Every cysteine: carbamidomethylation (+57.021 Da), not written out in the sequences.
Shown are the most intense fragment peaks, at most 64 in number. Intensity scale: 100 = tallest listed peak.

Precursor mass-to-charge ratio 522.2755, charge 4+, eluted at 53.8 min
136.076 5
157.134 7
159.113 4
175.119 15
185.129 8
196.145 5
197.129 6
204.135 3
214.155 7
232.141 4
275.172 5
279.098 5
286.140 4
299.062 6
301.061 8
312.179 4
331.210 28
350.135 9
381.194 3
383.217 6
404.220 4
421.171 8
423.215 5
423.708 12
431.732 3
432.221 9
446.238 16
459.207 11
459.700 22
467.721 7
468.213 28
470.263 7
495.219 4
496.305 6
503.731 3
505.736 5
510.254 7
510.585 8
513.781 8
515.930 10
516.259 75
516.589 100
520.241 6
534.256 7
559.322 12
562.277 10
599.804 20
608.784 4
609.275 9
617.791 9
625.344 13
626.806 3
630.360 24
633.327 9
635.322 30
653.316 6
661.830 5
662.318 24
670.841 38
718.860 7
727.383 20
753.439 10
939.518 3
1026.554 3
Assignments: 175.119 -> y1 +R | 312.179 -> y2 +H | 383.217 -> y3 +A | 496.305 -> y4 +L | 625.344 -> y5 +E | 753.439 -> y6 +K | 939.518 -> y7 +W | 470.263 -> y7++ | 1026.554 -> y8 +S | 513.781 -> y8++ | 381.194 -> y9+++ +D | 599.804 -> y10++ +G | 635.322 -> y11++ +A | 670.841 -> y12++ +A | 727.383 -> y13++ +L | 185.129 -> b2 +IA | 534.256 -> b5 +YDA | 633.327 -> b6 +V | 626.806 -> y11-NH3++ | 661.830 -> y12-H2O++ | 157.134 -> a2 | 286.140 -> DAV internal | 350.135 -> AYD internal | 421.171 -> AYDA internal | 136.076 -> immonium Y
What it could be:
1. IAYDAVLAAGDSWKELAHR - very high, 99%
Modifications: none
Elemental formula: C94H144N26O28
Error: +4.1 ppm
Share of listed intensity explained: 33%
Cleavages seen: 15 of 18
Protein match: ADP-ribosylhydrolase ARH1 (ADPRH, P54922)
Location: 277-295

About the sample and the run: The sample originates from Homo sapiens. Peptides were fragmented with HCD.